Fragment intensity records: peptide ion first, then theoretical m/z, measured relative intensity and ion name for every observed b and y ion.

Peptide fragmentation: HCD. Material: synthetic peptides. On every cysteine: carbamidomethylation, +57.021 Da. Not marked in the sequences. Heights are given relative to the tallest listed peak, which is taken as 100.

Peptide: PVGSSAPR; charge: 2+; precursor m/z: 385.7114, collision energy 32
<pre>
> 574.294 100 y6
> 673.363 45 y7
> 197.128 11 b2
> 175.119 7 y1
> 272.172 5 y2
> 430.241 5 y4
> 517.273 5 y5
> 254.150 2 b3
> 343.209 2 y3
</pre>

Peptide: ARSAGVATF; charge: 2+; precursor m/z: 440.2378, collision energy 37
<pre>
> 166.086 100 y1
> 542.305 89 b6
> 613.342 84 b7
> 443.236 46 b5
> 267.134 36 y2
> 714.389 16 b8
> 228.146 7 b2
> 357.698 3 b8(2+)
> 386.215 3 b4
</pre>

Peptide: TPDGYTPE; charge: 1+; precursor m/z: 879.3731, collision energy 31
<pre>
> 635.267 100 b6
> 245.113 98 y2
> 534.219 82 b5
> 346.161 47 y3
> 371.156 36 b4
> 199.108 27 b2
> 314.135 21 b3
</pre>

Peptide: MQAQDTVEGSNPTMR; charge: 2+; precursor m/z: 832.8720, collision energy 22
<pre>
> 891.399 100 y8
> 1405.638 78 y13
> 762.356 76 y7
> 260.106 63 b2
> 504.260 59 y4
> 1206.542 53 y11
> 331.143 34 b3
> 990.467 33 y9
> 1091.515 33 y10
> 703.322 32 y13(2+)
> 1334.600 32 y12
> 774.345 23 b7
> 574.229 22 b5
> 459.202 20 b4
> 618.303 20 y5
> 903.388 19 b8
> 1161.484 17 b11
> 705.335 16 y6
> 675.277 12 b6
> 767.352 12 y14(2+)
> 175.119 9 y1
> 1047.441 7 b10
> 667.804 6 y12(2+)
> 1490.625 6 b14
> 306.159 5 y2
> 960.409 5 b9
</pre>

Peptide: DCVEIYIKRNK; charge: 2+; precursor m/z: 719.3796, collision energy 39
<pre>
> 276.065 100 b2
> 147.113 85 y1
> 821.499 59 y6
> 1063.626 44 y8
> 545.352 28 y4
> 375.133 27 b3
> 261.156 23 y2
> 504.176 23 b4
> 658.436 23 y5
> 934.583 22 y7
> 1162.694 19 y9
> 417.257 17 y3
</pre>

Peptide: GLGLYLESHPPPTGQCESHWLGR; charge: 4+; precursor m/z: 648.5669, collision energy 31
<pre>
> 811.381 100 y14(2+)
> 762.854 46 y13(2+)
> 228.134 31 b3
> 751.016 31 y19(3+)
> 171.113 26 b2
> 807.718 23 y21(3+)
> 696.662 20 y18(3+)
> 714.328 17 y12(2+)
> 531.304 13 y4
> 541.256 13 y14(3+)
> 755.395 11 y6
> 1044.468 11 y8
> 232.140 7 y2
> 345.224 7 y3
> 668.363 7 y5
> 508.905 6 y13(3+)
> 175.119 5 y1
> 341.218 5 b4
> 522.738 5 y8(2+)
> 615.278 5 y10(2+)
> 884.437 5 y7
> 987.947 5 y17(2+)
> 334.685 4 y5(2+)
> 586.943 4 y15(3+)
> 658.967 4 y17(3+)
> 879.910 4 y15(2+)
> 1427.648 4 y12
> 378.201 3 y6(2+)
> 615.953 3 y16(3+)
> 788.711 3 y20(3+)
> 923.426 3 y16(2+)
> 1126.021 3 y19(2+)
> 476.554 2 y12(3+)
> 504.282 2 b5
> 665.802 2 y11(2+)
> 1229.548 2 y10
> 1524.701 2 y13
> 1621.754 2 y14
</pre>

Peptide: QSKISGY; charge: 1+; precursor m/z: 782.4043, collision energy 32
<pre>
> 457.277 100 b4
> 567.314 56 y5
> 344.193 53 b3
> 216.098 40 b2
> 601.330 23 b6
> 544.309 22 b5
> 654.346 14 y6
</pre>

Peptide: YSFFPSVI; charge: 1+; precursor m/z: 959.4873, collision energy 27
<pre>
> 415.255 100 y4
> 398.171 18 b3
> 562.324 17 y5
> 231.170 9 y2
> 545.239 9 b4
> 251.103 4 b2
> 318.202 4 y3
> 828.393 4 b7
> 642.292 2 b5
> 729.324 2 b6
> 709.392 1 y6
</pre>

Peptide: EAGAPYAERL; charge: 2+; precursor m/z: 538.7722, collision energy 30
<pre>
> 748.399 100 y6
> 374.703 48 y6(2+)
> 876.457 18 y8
> 488.283 14 y4
> 258.108 13 b3
> 651.346 12 y5
> 329.146 6 b4
> 132.102 5 y1
> 201.087 5 b2
> 417.246 4 y3
> 288.203 3 y2
> 819.436 3 y7
> 410.222 1 y7(2+)
> 947.495 1 y9
</pre>

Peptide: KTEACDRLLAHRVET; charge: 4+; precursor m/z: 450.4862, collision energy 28
<pre>
> 720.872 100 y12(2+)
> 557.614 63 y14(3+)
> 712.374 24 y6
> 685.354 22 y11(2+)
> 785.394 22 y13(2+)
> 523.932 20 y13(3+)
> 641.337 20 y5
> 560.626 17 b14(3+)
> 120.066 15 y1
> 504.278 15 y4
> 321.172 13 y5(2+)
> 480.917 13 y12(3+)
> 484.589 11 b12(3+)
> 579.800 11 b10(2+)
> 230.150 7 b2
> 365.552 7 y9(3+)
> 487.740 7 b8(2+)
> 544.282 7 b9(2+)
> 605.339 7 y10(2+)
> 356.690 4 y6(2+)
> 431.198 2 b7(2+)
> 547.825 2 y9(2+)
> 825.458 2 y7
</pre>

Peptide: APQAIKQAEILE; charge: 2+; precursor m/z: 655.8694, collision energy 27
<pre>
> 1050.594 100 b10
> 261.145 94 y2
> 525.801 77 b10(2+)
> 937.510 64 b9
> 481.277 49 b5
> 469.259 40 b9(2+)
> 582.343 25 b11(2+)
> 148.060 24 y1
> 368.193 22 b4
> 620.351 22 y11(2+)
> 830.462 15 y7
> 1014.583 12 y9
> 297.156 11 b3
> 808.468 10 b8
> 1163.678 9 b11
> 943.546 8 y8
> 169.097 7 b2
> 374.229 7 y3
> 737.430 7 b7
> 1142.642 6 y10
> 609.372 5 b6
> 574.308 2 y5
> 404.737 1 b8(2+)
> 571.824 1 y10(2+)
> 702.367 1 y6
</pre>

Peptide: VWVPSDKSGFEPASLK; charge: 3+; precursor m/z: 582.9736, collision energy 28
<pre>
> 681.849 100 y13(2+)
> 286.155 49 b2
> 731.383 40 y14(2+)
> 258.163 16 y5(2+)
> 935.483 6 y9
> 385.223 5 b3
> 515.319 5 y5
> 633.322 4 y12(2+)
> 147.113 3 y1
> 824.422 3 y15(2+)
> 848.451 3 y8
> 532.293 2 y10(2+)
> 589.806 2 y11(2+)
> 260.197 1 y2
> 347.229 1 y3
> 644.361 1 y6
</pre>

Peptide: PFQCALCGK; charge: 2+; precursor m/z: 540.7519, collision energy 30
<pre>
> 836.375 100 y7
> 708.317 96 y6
> 983.444 90 y8
> 245.128 69 b2
> 364.165 68 y3
> 373.187 36 b3
> 548.286 36 y5
> 204.134 32 y2
> 477.249 27 y4
> 147.113 13 y1
> 492.225 12 y8(2+)
> 604.255 11 b5
> 533.218 10 b4
> 717.339 10 b6
> 418.691 5 y7(2+)
> 877.370 3 b7
</pre>

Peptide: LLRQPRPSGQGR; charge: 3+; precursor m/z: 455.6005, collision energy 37
<pre>
> 601.305 100 y6
> 427.733 32 y8(2+)
> 504.252 27 y5
> 491.762 24 y9(2+)
> 175.119 21 y1
> 382.748 20 b6(2+)
> 595.841 20 b11(2+)
> 383.277 19 b3
> 511.335 19 b4
> 417.220 16 y4
> 503.301 15 b9(2+)
> 301.156 10 y6(2+)
> 567.331 10 b10(2+)
> 227.175 7 b2
> 232.140 4 y2
> 379.207 3 y7(2+)
> 569.813 3 y10(2+)
> 256.171 2 b4(2+)
</pre>